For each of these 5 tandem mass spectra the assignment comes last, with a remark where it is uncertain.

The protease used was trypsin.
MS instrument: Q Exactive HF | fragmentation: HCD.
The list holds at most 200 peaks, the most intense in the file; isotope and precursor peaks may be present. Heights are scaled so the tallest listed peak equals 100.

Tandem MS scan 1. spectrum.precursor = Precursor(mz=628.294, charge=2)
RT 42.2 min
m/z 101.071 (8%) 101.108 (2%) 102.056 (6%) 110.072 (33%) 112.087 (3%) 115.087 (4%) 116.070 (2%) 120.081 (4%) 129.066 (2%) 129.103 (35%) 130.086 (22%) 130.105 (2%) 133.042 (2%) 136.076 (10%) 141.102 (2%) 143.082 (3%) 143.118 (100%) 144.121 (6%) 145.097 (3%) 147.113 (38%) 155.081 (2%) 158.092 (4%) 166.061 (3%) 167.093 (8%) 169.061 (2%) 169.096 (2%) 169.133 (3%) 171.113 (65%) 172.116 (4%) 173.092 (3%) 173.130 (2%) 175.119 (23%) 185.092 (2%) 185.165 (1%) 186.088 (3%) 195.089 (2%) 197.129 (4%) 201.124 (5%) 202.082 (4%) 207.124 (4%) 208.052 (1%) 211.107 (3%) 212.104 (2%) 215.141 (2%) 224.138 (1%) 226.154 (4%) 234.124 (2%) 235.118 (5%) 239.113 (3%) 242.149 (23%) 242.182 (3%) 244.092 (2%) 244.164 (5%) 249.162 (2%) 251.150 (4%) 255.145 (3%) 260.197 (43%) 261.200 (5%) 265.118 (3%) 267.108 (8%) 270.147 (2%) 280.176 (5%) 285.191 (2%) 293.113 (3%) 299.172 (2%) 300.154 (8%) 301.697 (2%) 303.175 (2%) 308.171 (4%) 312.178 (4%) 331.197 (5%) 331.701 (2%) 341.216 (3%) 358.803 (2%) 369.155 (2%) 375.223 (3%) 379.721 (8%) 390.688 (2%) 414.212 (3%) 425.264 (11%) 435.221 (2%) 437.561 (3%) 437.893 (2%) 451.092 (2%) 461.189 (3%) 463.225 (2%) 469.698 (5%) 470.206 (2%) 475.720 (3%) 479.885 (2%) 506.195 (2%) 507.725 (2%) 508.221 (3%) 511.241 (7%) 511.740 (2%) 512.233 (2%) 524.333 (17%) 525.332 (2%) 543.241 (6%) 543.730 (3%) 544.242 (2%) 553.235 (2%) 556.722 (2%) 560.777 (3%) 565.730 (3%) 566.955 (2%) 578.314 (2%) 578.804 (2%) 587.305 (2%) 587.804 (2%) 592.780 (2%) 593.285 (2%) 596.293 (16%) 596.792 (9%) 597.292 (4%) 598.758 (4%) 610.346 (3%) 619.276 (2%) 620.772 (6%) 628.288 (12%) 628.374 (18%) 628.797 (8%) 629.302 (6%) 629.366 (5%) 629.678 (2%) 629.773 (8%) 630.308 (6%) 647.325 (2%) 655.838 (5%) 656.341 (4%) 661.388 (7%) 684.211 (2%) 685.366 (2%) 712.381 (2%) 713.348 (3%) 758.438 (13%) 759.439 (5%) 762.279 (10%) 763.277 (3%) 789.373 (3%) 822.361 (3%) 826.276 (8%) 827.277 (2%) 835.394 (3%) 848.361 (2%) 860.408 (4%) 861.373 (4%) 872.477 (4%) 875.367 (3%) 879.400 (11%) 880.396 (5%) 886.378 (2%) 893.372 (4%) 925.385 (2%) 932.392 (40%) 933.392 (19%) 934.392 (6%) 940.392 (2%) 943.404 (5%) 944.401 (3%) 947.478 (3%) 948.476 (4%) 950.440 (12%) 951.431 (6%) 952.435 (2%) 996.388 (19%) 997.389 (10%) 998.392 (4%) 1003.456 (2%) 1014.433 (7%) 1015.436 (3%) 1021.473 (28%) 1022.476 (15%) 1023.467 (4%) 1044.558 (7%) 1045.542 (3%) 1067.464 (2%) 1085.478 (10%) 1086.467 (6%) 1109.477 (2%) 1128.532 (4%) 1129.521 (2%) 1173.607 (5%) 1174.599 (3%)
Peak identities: y1 +K (147.113) | y2 +L (260.197) | y7 (886.378) | y8 +G (943.404) | y9 +A (1014.433) | y9++ (507.725) | y10 +A (1085.478) | y10++ (543.241) | y11++ +V (592.780) | b2 +AV (171.113) | b3 +A (242.149) | b10 (996.388) | b11 +L (1109.477) | y1-H2O (129.103) | y1-NH3 (130.086) | y8-CH4SO (879.400) | y8-H2O (925.385) | y9-CH4SO (950.440) | y9-CH4SO++ (475.720) | y10-CH4SO (1021.473) | y10-H2O (1067.464) | y10-CH4SO++ (511.241) | y11-CH4SO++ (560.777) | b3-H2O (224.138) | b10-CH4SO (932.392) | a2 (143.118) | parent-CH4SO++ (596.293) | parent++ (628.288) | VAAG internal (299.172) | immonium K (101.108) | y1-H2O 13C (130.105) | a2 13C (144.121) | b2 13C (172.116) | y2 13C (261.200) | y10-CH4SO++ 13C (511.740) | y11++ 13C (593.285) | parent-CH4SO++ 13C (596.792) | parent-CH4SO++ 13C2 (597.292) | y8-CH4SO 13C (880.396) | b10-CH4SO 13C (933.392) | b10-CH4SO 13C2 (934.392) | y8 13C (944.401) | b10 13C (997.389) | b10 13C2 (998.392) | y9 13C (1015.436) | y10-CH4SO 13C (1022.476)
Leading candidate: AVAAGM(ox)NPMDLK plus a sodium ion in place of a proton (+21.982 Da), site not determined
Probability correct: 25%
Other contenders: AVAAGMNPM(ox)DLK + a sodium ion in place of a proton (+21.982 Da) (site open) 5%; something else 70%
The site of the modification is ambiguous.
Measured neutral mass: 1254.573 Da

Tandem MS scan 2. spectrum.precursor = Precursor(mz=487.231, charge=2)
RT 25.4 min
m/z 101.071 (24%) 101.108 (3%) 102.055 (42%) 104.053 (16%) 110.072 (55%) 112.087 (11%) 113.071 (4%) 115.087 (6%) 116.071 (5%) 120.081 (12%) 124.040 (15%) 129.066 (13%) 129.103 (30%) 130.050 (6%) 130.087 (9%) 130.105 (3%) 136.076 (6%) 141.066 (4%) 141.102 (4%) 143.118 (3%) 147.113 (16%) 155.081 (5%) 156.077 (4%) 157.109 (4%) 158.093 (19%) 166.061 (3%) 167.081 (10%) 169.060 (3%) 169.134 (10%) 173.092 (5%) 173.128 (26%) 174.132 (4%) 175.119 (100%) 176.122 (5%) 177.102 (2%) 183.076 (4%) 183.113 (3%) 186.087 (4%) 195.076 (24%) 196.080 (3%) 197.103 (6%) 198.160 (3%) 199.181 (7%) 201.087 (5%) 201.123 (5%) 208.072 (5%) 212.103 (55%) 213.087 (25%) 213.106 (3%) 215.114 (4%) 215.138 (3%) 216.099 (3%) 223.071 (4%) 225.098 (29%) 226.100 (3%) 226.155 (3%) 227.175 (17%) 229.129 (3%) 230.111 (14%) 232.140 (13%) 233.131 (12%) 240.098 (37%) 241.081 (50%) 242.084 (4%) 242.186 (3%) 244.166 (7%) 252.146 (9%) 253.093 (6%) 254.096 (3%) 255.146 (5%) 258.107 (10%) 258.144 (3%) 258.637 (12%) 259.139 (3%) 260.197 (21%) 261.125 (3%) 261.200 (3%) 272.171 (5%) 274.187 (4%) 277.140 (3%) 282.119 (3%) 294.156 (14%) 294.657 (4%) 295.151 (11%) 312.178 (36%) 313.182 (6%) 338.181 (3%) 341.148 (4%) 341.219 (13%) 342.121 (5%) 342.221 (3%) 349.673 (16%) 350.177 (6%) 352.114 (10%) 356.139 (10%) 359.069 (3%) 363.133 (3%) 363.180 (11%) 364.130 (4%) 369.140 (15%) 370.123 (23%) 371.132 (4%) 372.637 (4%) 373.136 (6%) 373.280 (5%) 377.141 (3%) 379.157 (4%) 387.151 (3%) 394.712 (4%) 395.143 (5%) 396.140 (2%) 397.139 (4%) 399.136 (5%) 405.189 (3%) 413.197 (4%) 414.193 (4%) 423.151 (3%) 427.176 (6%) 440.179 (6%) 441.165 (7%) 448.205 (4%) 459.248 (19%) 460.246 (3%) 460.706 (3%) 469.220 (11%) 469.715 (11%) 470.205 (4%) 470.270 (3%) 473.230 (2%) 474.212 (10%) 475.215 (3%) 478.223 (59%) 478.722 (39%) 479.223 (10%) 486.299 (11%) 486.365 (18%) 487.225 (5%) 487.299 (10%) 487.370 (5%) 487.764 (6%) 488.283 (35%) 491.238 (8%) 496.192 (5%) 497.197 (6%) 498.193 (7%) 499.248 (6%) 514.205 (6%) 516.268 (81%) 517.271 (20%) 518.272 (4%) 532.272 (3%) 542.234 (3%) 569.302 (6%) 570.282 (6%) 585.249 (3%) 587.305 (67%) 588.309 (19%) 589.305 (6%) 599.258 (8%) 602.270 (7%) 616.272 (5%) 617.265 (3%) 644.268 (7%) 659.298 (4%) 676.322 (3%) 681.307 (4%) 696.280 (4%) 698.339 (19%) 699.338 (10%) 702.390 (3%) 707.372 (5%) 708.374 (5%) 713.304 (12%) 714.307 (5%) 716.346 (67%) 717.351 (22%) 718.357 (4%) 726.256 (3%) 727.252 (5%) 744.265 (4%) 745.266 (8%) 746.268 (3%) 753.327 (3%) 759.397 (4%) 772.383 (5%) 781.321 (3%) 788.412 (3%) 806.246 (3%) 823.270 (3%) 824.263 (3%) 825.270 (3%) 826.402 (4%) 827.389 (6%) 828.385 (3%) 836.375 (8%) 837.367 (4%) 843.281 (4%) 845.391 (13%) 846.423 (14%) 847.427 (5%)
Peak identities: y1 +R (175.119) | y2 +H (312.178) | y3 +F (459.248) | y4 +G (516.268) | y4++ (258.637) | y5 +A (587.305) | y5++ (294.156) | y6 +E (716.346) | y7 +E (845.391) | b2 +QE (258.107) | b3 +E (387.151) | y1-H2O (157.109) | y1-NH3 (158.093) | y2-NH3 (295.151) | y5-NH3 (570.282) | y6-H2O (698.339) | y6-H2O++ (349.673) | y7-H2O++ (414.193) | b2-H2O (240.098) | b2-NH3 (241.081) | b3-H2O (369.140) | b3-NH3 (370.123) | b4-H2O (440.179) | b4-NH3 (441.165) | b5-H2O (497.197) | b6-H2O (644.268) | b7-H2O (781.321) | a1 (101.071) | a2 (230.111) | parent-H2O++ (478.223) | parent++ (487.225) | AG internal (129.066) | EA-CO internal (173.092) | EA-H2O internal (183.076) | EA internal (201.087) | immonium E (102.055) | immonium H (110.072) | immonium R-NH3 (112.087) | immonium F (120.081) | y1 13C (176.122) | b2-NH3 13C (242.084) | y4++ 13C (259.139) | y5++ 13C (294.657) | y2 13C (313.182) | y6-H2O++ 13C (350.177) | parent-H2O++ 13C (478.722) | parent-H2O++ 13C2 (479.223) | y4 13C (517.271) | y4 13C2 (518.272) | y5 13C (588.309) | y6-H2O 13C (699.338) | y6 13C (717.351) | y6 13C2 (718.357)
Leading candidate: QEEAGFHR
Probability correct: 99%
Other contenders: nothing close
Monoisotopic mass: 972.4413 Da; Bonds covered: 7 of 7; Measured neutral mass: 972.447 Da; Termini: one end was not made by the enzyme; Order not fixed by the main ion series: none

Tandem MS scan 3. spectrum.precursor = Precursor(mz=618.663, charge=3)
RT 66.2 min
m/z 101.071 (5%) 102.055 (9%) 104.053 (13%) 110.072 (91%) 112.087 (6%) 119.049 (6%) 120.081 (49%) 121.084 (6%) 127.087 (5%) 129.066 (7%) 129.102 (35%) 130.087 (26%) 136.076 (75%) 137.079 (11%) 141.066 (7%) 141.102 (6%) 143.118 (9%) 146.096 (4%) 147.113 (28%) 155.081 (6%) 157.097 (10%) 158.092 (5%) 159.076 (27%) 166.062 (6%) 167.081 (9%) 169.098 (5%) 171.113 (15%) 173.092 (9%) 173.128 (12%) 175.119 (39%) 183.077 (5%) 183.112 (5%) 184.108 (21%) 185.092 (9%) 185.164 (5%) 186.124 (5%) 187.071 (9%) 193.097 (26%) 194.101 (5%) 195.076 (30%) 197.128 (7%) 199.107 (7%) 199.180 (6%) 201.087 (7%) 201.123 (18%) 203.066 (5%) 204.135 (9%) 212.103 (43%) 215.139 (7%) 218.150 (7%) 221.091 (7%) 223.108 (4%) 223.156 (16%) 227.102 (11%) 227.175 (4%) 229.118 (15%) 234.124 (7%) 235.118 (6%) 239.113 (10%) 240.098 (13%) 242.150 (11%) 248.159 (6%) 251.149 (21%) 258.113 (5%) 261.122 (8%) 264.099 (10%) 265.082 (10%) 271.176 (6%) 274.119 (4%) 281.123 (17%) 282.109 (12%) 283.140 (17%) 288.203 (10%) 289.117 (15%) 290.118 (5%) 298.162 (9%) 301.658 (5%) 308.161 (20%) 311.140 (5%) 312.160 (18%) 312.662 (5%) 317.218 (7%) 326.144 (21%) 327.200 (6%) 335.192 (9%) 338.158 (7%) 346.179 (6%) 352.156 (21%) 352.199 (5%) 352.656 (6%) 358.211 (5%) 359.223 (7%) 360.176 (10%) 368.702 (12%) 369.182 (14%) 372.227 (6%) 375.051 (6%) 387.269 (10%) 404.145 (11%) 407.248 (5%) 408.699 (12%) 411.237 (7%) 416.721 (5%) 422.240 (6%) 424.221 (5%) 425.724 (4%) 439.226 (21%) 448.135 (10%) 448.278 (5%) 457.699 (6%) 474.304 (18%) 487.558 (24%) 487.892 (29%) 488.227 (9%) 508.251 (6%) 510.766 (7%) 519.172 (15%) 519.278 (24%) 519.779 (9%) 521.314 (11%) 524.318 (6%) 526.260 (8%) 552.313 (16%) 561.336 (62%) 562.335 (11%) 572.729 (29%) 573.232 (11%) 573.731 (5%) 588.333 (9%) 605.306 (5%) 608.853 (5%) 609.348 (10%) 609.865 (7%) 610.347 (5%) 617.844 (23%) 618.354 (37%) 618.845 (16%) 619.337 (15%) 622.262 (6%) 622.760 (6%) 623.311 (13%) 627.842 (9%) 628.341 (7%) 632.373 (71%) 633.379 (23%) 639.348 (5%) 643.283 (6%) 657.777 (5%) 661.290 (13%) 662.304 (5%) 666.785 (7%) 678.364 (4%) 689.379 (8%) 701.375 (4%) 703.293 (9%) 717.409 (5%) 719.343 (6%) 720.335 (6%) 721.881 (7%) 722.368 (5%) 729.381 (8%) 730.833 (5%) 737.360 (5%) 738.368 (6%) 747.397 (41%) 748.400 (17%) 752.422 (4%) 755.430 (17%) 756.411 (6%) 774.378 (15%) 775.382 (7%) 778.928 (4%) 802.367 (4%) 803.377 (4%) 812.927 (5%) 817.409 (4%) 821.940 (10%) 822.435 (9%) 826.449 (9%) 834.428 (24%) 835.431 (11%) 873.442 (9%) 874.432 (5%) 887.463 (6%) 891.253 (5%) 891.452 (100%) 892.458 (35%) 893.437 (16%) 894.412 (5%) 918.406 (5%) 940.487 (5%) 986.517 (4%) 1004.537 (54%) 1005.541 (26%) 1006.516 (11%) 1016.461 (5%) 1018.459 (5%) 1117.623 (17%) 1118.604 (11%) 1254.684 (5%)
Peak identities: y1 +R (175.119) | y2 +I (288.203) | y3 +V (387.269) | y4 +S (474.304) | y5 +S (561.336) | y6 +A (632.373) | y7 +N(deam) (747.397) | y8 +S (834.428) | y9 +G (891.452) | y10 +L (1004.537) | y11 +L (1117.623) | y12 +H (1254.684) | y12++ (627.842) | y13++ +T (678.364) | y14++ +S (721.881) | y16++ +SI (821.940) | b2 +NP (212.103) | b7 (737.360) | b7++ (369.182) | b8++ +L (425.724) | y1-NH3 (158.092) | y2-NH3 (271.176) | y7-H2O (729.381) | y8-NH3 (817.409) | y9-H2O (873.442) | y9-NH3 (874.432) | y10-H2O (986.517) | y16-H2O++ (812.927) | b2-NH3 (195.076) | b3-H2O (281.123) | b3-NH3 (282.109) | b7-H2O (719.343) | b7-NH3 (720.335) | b7-H2O++ (360.176) | b8-H2O++ (416.721) | a2 (184.108) | STH internal (326.144) | THL internal (352.199) | ISTH internal (439.226) | PSISTH internal (623.311) | immonium H (110.072) | immonium R-NH3 (112.087) | y5 13C (562.335) | y12++ 13C (628.341) | y6 13C (633.379) | y7 13C (748.400) | y16++ 13C (822.435) | y8 13C (835.431) | y9 13C (892.458) | y10 13C (1005.541)
Leading candidate: NPSISTHLLGSN(deam)ASSVIR
Probability correct: 99%
Other contenders: nothing close
Monoisotopic mass: 1852.9643 Da; Bonds covered: 15 of 17; Measured neutral mass: 1852.967 Da; Order not fixed by the main ion series: N1-P2, S3-I4

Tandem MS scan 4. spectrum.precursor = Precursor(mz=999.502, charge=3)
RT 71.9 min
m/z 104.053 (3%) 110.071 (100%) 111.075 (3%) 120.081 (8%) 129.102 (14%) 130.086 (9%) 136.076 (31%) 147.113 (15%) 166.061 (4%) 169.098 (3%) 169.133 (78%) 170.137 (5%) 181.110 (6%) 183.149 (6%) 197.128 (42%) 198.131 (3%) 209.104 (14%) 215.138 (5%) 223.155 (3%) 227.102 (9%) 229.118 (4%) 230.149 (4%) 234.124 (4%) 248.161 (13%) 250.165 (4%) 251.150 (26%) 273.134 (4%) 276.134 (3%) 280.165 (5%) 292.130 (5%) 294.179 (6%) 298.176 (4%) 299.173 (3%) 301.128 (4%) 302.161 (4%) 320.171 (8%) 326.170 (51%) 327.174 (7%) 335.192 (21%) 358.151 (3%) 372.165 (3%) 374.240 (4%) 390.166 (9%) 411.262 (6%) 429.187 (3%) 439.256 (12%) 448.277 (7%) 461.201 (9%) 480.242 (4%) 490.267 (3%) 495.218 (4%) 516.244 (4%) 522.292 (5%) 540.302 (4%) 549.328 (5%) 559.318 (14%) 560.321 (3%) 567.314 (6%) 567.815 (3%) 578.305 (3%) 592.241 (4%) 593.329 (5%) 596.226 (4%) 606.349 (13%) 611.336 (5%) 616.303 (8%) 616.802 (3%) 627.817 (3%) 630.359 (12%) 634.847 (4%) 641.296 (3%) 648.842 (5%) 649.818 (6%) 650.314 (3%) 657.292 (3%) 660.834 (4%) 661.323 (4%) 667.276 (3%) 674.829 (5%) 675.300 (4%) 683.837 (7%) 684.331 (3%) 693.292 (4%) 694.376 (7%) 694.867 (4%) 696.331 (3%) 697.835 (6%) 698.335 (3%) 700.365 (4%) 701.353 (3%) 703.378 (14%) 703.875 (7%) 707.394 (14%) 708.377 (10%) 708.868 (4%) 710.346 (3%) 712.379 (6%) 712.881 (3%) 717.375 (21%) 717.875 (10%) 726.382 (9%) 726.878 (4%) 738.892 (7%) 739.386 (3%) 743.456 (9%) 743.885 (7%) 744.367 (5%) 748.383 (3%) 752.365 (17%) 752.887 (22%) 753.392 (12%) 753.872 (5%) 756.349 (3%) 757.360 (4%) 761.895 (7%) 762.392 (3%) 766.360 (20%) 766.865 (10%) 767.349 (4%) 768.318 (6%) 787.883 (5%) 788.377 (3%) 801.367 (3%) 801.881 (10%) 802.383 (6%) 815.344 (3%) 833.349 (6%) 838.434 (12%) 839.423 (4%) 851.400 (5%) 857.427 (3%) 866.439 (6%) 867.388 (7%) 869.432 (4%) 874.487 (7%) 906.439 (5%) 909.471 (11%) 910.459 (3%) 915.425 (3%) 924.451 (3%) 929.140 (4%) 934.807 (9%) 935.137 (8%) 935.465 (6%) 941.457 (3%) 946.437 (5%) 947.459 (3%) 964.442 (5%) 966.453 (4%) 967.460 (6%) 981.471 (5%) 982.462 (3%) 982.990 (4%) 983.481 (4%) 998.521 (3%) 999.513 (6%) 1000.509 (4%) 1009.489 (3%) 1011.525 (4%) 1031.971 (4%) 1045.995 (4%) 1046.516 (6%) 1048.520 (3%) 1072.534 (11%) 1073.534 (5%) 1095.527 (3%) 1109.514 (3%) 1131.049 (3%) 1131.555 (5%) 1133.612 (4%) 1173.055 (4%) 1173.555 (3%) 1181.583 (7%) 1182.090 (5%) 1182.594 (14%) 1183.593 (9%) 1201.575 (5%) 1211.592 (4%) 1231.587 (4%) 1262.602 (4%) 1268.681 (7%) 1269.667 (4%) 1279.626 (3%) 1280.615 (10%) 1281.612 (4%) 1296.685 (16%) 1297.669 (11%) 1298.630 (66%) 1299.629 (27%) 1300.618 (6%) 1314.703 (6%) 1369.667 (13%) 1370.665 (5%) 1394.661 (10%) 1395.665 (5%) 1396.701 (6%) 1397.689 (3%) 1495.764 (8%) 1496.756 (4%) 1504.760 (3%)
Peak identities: y1 +K (147.113) | y3 +NL (374.240) | y5 +GQ (559.318) | y5++ (280.165) | y6 +A (630.359) | y7 +L (743.456) | y8 +M (874.487) | y9 +H (1011.525) | y11 +GN (1182.594) | y13 +VD (1396.701) | y14 +V (1495.764) | y14++ (748.383) | y16++ +HV (866.439) | y18++ +DD (981.471) | y19++ +E (1045.995) | y20++ +V (1095.527) | y21++ +A (1131.049) | y22++ +T (1181.583) | b2 +PV (197.128) | b3 +P (294.179) | b5 +VE (522.292) | y1-H2O (129.102) | y1-NH3 (130.086) | y12-H2O (1279.626) | y12-NH3 (1280.615) | y22-NH3++ (1173.055) | a2 (169.133) | parent+++ (999.513) | PVE internal (326.170) | PVEI internal (439.256) | PVEIT internal (540.302) | PVEITA internal (611.336) | immonium M (104.053) | immonium H (110.071) | immonium H 13C (111.075) | a2 13C (170.137) | b2 13C (198.131) | PVE internal 13C (327.174) | y5 13C (560.321) | y21++ 13C (1131.555) | y22-NH3++ 13C (1173.555) | y22++ 13C (1182.090) | y11 13C (1183.593) | y12-NH3 13C (1281.612) | y14 13C (1496.756)
Leading candidate: PVPVEITAVEDDHVVVDGNHMLAGQNLK
Probability correct: 90%
Other contenders: nothing close
Monoisotopic mass: 2995.5073 Da; Bonds covered: 19 of 27; Measured neutral mass: 2995.484 Da; Termini: one end was not made by the enzyme; Order not fixed by the main ion series: P1-V2, V4-E5, H13-V14, V16-D17, G18-N19, G24-Q25, N26-L27

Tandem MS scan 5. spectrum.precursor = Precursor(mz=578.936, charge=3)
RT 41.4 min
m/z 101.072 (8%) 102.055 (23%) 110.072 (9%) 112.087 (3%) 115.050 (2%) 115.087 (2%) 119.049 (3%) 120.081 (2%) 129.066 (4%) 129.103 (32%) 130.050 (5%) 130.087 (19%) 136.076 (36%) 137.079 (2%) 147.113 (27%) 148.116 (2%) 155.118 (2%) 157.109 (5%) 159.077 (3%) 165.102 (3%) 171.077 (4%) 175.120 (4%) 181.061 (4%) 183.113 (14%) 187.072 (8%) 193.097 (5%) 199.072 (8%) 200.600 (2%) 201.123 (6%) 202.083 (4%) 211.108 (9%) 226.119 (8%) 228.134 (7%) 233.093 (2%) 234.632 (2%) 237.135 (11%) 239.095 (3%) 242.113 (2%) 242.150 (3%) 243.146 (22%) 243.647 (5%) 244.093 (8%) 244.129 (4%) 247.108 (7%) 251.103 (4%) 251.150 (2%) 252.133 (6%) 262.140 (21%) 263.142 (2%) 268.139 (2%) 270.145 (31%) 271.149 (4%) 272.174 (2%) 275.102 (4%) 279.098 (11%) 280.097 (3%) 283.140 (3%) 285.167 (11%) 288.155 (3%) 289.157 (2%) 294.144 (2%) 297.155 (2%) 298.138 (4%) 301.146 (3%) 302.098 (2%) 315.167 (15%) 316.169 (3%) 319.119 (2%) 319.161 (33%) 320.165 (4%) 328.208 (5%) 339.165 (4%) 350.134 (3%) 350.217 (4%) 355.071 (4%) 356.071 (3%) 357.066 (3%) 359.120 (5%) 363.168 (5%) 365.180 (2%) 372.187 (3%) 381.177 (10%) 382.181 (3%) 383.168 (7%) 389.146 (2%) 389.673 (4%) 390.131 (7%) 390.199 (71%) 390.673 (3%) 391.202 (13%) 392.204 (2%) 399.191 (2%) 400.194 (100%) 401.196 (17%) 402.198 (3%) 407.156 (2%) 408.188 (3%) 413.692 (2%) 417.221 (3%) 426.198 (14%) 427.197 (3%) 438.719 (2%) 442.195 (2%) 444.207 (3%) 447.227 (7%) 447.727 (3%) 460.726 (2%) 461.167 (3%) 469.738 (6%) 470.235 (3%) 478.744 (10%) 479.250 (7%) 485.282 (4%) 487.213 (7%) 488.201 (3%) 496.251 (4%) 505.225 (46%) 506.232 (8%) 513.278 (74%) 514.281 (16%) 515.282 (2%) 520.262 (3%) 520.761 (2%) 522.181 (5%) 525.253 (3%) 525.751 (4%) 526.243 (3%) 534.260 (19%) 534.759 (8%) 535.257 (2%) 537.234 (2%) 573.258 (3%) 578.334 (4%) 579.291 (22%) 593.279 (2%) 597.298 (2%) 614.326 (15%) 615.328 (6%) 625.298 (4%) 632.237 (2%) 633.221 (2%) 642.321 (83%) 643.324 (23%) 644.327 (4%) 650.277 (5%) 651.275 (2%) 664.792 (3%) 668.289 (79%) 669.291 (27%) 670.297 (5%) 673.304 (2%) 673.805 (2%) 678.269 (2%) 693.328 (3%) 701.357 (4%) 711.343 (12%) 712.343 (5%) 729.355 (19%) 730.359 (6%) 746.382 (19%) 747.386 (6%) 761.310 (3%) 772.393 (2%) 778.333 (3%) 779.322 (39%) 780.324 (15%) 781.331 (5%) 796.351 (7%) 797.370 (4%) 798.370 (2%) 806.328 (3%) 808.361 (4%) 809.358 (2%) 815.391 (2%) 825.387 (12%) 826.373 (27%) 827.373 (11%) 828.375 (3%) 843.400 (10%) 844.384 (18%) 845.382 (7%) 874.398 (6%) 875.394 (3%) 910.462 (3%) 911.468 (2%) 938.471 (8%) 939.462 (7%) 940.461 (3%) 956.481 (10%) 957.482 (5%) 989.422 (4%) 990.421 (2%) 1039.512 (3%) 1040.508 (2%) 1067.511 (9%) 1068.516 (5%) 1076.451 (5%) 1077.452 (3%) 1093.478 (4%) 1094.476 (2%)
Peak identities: y1 +K (147.113) | y2 +D (262.140) | y3 +G (319.161) | y4 +A (390.199) | y5 +D (505.225) | y6 +Y (668.289) | y7 +Q(-nh3) (779.322) | y10 +SNL (1093.478) | b2 +RQ (285.167) | b3 +D (400.194) | b3++ (200.600) | b4 +I (513.278) | b5 +E (642.321) | b6 +S (729.355) | b6++ (365.180) | b7 +N (843.400) | b8 +L (956.481) | b8++ (478.744) | b9 +Q(-nh3) (1067.511) | b9++ (534.260) | b11++ +YD (673.304) | y1-H2O (129.103) | y1-NH3 (130.087) | y2-H2O (244.129) | y4-H2O (372.187) | y5-H2O (487.213) | y5-NH3 (488.201) | y6-H2O (650.277) | y7-H2O (761.310) | y8-H2O (874.398) | y9-NH3 (989.422) | y10-NH3 (1076.451) | b2-NH3 (268.139) | b3-NH3 (383.168) | b4-NH3 (496.251) | b5-NH3 (625.298) | b6-H2O (711.343) | b7-H2O (825.387) | b7-NH3 (826.373) | b7-NH3++ (413.692) | b8-H2O (938.471) | b8-NH3 (939.462) | b8-H2O++ (469.738) | b9-H2O++ (525.253) | b9-NH3++ (525.751) | b11-NH3++ (664.792) | a4 (485.282) | a5 (614.326) | a6 (701.357) | a9 (1039.512) | parent-NH3+++ (573.258) | AG internal (129.066) | DA-CO internal (159.077) | DA internal (187.072) | SN internal (202.083) | NL internal (228.134) | QD internal (244.093) | Q(-nh3)Y-CO internal (247.108) | YD-CO internal (251.103) | Q(-nh3)Y internal (275.102) | YD internal (279.098) | SNL-H2O internal (297.155) | SNL internal (315.167) | NLQ(-nh3) internal (339.165) | YDA internal (350.134) | DAGD internal (359.120) | Q(-nh3)YD internal (390.131) | YDAG internal (407.156) | SNLQ(-nh3) internal (426.198) | IESN internal (444.207) | Q(-nh3)YDA internal (461.167) | immonium Q (101.072) | immonium E (102.055) | immonium R-NH3 (112.087) | immonium Y (136.076) | immonium Y 13C (137.079) | y1 13C (148.116) | y2 13C (263.142) | SNL internal 13C (316.169) | y3 13C (320.165) | y4 13C (391.202) | y4 13C2 (392.204) | b3 13C (401.196) | b3 13C2 (402.198) | b8++ 13C (479.250) | y5 13C (506.232) | b4 13C (514.281) | b4 13C2 (515.282) | b9++ 13C (534.759) | b9++ 13C2 (535.257) | a5 13C (615.328) | b5 13C (643.324) | b5 13C2 (644.327) | y6-H2O 13C (651.275) | y6 13C (669.291) | y6 13C2 (670.297) | b11++ 13C (673.805) | b6-H2O 13C (712.343) | b6 13C (730.359) | y7 13C (780.324) | y7 13C2 (781.331) | b7-NH3 13C (827.373) | b7-NH3 13C2 (828.375) | y8-H2O 13C (875.394) | b8-NH3 13C (940.461) | b8 13C (957.482) | y9-NH3 13C (990.421) | a9 13C (1040.508) | b9 13C (1068.516) | y10-NH3 13C (1077.452) | y10 13C (1094.476)
Leading candidate: RQDIESNLQ(-nh3)YDAGDK
Probability correct: 65%
Other contenders: RQDIESN(-nh3)LQYDAGDK 10%; something else 25%
The site of the modification is ambiguous.
Measured neutral mass: 1733.786 Da